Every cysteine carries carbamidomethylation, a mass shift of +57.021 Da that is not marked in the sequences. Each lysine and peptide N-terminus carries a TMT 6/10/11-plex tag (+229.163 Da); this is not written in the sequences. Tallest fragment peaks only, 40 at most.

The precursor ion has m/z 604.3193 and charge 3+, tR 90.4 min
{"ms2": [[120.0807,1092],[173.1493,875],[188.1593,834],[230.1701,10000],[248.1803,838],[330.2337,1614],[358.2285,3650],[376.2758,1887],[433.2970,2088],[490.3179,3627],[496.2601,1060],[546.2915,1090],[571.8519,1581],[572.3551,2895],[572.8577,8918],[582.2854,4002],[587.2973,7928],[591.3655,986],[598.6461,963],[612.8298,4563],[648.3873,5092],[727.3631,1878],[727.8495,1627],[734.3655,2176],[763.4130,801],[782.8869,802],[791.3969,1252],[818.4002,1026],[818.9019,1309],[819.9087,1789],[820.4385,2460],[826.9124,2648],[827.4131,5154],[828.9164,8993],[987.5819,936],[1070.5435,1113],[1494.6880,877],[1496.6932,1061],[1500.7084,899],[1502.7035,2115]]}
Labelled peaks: F immonium at 120.0807 | cleaved tag at 230.1701 | a1 at 330.2337 | b1 at 358.2285 | y1 at 376.2758 | y2 at 433.2970 | y3 at 490.3179 | b7(2+) at 496.2601 | b9(2+) at 582.2854 | b4 at 587.2973 | y4 at 591.3655 | precursor-17(3+) at 598.6461 | y10(2+) at 612.8298 | y5 at 648.3873 | y13(2+) at 727.3631 | b5 at 734.3655 | y6 at 763.4130 | y7 at 820.4385
Candidate peptides:
* QGGDFTRGDGTGGK (prob. 0.99)
Calculated monoisotopic mass: 1809.9375 Da; Backbone bonds with an ion: 10 of 13; Organism: Homo sapiens

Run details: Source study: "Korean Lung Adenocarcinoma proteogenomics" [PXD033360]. Source organism: Homo sapiens. Sample conditions: material: lung tissue; clinical group: never-smoker lung adenocarcinoma without EGFR or ALK alteration; extract: tryptic peptides, high-pH reversed-phase fraction, global proteome; fraction: 8. The protease here was trypsin. Note that the data were acquired on Q Exactive with HCD fragmentation.